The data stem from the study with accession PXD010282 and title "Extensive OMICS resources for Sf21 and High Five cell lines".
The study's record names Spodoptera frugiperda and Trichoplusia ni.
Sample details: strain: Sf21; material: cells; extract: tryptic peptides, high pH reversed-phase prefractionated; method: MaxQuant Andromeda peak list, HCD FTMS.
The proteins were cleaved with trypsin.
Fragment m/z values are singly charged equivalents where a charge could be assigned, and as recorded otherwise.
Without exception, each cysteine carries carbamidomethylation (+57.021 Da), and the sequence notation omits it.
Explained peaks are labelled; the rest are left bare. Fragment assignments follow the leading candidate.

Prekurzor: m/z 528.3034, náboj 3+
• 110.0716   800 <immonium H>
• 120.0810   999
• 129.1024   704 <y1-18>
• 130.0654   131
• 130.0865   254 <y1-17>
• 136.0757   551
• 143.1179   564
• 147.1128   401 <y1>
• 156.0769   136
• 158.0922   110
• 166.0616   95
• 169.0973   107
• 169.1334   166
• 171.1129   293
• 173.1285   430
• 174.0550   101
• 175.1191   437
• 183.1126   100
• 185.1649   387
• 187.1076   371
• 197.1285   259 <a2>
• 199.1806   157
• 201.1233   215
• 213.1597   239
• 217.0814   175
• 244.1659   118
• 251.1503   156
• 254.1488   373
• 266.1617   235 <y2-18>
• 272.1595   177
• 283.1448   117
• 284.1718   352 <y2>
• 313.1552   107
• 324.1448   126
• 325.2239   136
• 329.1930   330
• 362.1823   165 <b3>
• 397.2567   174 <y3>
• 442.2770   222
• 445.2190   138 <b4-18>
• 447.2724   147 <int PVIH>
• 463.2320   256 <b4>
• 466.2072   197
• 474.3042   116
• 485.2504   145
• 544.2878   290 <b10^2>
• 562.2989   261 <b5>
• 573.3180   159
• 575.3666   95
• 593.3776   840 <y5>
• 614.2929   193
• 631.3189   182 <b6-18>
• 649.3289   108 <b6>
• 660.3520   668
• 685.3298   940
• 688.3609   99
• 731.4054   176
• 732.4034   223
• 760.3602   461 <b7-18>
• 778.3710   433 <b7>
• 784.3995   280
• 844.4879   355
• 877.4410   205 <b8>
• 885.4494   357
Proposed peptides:
#1 [Gln->pyro-Glu]-QLHTVSEVLPVIHK [almost certain, 99%]
Chemical formula: C73H119N19O20; Theoretical neutral mass: 1581.8879 Da; Explained intensity: 36%; Backbone bonds with an ion: 11 of 13; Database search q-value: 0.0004; Neutral mass: 1581.888 Da; Order not fixed by the main ion series: Q1-H3